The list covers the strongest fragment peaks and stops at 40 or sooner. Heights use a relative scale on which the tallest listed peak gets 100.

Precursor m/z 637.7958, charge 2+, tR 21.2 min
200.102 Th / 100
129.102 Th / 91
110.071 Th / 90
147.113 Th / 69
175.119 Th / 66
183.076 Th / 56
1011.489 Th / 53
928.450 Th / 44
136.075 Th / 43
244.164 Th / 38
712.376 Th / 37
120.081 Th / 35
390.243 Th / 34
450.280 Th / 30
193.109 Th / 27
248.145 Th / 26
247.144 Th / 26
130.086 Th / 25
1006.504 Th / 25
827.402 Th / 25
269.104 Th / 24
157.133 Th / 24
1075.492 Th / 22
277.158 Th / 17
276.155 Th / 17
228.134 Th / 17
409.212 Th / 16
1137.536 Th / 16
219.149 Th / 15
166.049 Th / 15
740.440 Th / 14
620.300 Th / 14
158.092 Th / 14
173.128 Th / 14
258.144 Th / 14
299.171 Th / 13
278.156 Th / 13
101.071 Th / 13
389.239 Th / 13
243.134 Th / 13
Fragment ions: 101.071 Q immonium; 120.081 F immonium; 129.102 y1-H2O; 130.086 y1-NH3; 147.113 y1; 183.076 b2-NH3; 200.102 b2; 277.158 y2-NH3; 450.280 y3; 712.376 y5; 827.402 y6; 928.450 y7; 1011.489 y8-CH4SO; 1075.492 y8
Top hit: AQM(+15.99)TDFDRFK [confident, 99%]
Molecular formula: C55H83N15O18S
Monoisotopic mass: 1273.5761 Da
Precursor error: +0.7 ppm
Explained intensity: 49%
Protein match: Large ribosomal subunit protein eL14 domain-containing protein (PCOR1329_LOCUS30501, A0ABN9SLA8)
Measured neutral mass: 1273.577 Da
Order not shown by the fragments: A1-Q2, F6-D7, R8-F9

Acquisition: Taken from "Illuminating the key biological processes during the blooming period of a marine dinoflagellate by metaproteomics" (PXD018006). The sample material stems from Prorocentrum donghaiense. Conditions of this sample: material: cells (field phytoplankton); setting: coastal sea, dinoflagellate bloom area; extract: tryptic peptides, high-pH reversed-phase fraction. Proteolysis: trypsin. Fragmentation by HCD; spectra measured on Q Exactive HF.